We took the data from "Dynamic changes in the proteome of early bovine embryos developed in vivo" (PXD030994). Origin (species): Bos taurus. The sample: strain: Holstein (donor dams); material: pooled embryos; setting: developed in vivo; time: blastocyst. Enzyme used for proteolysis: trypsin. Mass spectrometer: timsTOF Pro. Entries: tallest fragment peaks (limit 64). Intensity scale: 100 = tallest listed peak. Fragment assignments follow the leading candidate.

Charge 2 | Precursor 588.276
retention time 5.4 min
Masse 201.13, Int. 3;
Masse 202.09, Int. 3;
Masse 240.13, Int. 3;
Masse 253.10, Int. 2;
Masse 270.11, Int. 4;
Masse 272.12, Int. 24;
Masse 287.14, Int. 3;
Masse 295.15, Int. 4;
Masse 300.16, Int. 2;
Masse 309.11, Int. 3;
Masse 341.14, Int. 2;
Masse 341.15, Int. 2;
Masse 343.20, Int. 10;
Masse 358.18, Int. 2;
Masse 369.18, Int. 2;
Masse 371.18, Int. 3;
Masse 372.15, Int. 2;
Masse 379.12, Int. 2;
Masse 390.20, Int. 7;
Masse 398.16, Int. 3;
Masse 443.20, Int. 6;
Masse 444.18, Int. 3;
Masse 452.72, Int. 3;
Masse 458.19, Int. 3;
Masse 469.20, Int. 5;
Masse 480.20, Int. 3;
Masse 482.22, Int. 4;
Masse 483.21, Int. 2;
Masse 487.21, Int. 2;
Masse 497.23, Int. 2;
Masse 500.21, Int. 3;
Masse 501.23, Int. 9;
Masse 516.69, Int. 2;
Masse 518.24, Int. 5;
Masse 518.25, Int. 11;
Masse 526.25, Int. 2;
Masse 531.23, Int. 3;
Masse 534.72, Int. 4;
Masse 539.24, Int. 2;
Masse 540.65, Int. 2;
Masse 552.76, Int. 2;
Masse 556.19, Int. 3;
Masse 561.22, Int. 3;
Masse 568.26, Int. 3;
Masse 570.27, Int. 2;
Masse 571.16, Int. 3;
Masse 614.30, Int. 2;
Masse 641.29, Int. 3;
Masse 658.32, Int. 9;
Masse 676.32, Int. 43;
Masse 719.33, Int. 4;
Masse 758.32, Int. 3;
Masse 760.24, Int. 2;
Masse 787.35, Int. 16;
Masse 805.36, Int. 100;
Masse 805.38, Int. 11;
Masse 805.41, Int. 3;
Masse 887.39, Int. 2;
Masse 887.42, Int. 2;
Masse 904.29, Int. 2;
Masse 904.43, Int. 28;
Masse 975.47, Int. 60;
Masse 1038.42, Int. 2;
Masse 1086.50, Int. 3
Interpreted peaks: 390.20 -> y4 | 518.25 -> y5 | 295.15 -> y6++ | 676.32 -> y7 | 805.36 -> y8 | 904.43 -> y9 | 452.72 -> y9++ | 975.47 -> y10 | 552.76 -> y11++ | 272.12 -> b3 | 371.18 -> b4 | 501.23 -> y5-NH3 | 658.32 -> y7-H2O | 787.35 -> y8-H2O | 887.42 -> y9-NH3 | 1086.50 -> y11-H2O | 482.22 -> b5-H2O | 343.20 -> a4 | 287.14 -> internal SAQ | 300.16 -> internal EAV
First choice: AEAVESAQAGDK
P(correct): 99%
Modified residues: none
Intensity explained: 73%
Backbone bonds with an ion: 8 of 11
Protein: DNA replication licensing factor MCM6 (MCM6, Q2KIZ8)
Location: 230-241
Taxon: Bos taurus
Precursor neutral mass: 1174.537 Da
Residues the ladder does not order: A9-K12